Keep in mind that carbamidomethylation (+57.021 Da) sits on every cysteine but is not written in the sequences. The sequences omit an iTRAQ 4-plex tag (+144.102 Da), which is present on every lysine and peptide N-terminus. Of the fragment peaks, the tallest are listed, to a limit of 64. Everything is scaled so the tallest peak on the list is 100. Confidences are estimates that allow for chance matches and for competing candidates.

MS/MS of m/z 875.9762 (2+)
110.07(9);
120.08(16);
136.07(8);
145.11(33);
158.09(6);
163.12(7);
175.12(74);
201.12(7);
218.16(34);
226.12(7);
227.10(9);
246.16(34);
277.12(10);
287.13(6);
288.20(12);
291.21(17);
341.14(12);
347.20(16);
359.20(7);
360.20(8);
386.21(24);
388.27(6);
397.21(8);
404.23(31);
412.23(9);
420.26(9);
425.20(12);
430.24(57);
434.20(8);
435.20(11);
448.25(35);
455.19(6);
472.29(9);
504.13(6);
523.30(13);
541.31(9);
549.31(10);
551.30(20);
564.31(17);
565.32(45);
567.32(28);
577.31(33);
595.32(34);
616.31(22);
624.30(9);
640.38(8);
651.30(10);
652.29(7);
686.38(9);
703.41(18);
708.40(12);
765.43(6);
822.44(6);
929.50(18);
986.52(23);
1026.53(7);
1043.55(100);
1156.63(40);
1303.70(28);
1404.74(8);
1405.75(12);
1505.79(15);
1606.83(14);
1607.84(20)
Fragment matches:
y1 175.12
y2 288.20
y6 703.41
y8 929.50
y9 986.52
y10 1043.55
y11 1156.63
y12 1303.70
y13 1404.74
y14 1505.79
b1 246.16
b2 347.20
b3 448.25
b4 595.32
b5 708.40
b6 765.43
b7 822.44
y1-NH3 158.09
y6-NH3 686.38
y10-NH3 1026.53
b3-H2O 430.24
b4-H2O 577.31
a1 218.16
a3 420.26
a4 567.32
internal-LS 201.12
internal-PE 227.10
internal-PEN 341.14
imm F 120.08
tag ion 145.11
y13 iso1 1405.75
Putative peptide: TTTFIGGPENTLSLR
ID confidence: 99%
Modifications: only the fixed ones | Elemental formula: C74[13C]3H127N20[15N]O25 | Precursor error: -0.3 ppm | Bonds covered: 10 of 14 | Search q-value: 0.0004 | From protein: 2-oxoglutarate dehydrogenase-like, mitochondrial (Ogdhl, E9Q7L0) | Position in protein: 196-210 | Precursor neutral mass: 1749.938 Da | Order not shown by the fragments: P8-E9, N10-S13

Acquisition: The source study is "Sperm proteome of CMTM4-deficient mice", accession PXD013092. Derived from Mus musculus. Recorded for this sample: material: sperm; itraq mix: Cmtm4 knockout and wild type. The proteins underwent trypsin digestion. Tandem mass spectra were obtained on Q Exactive.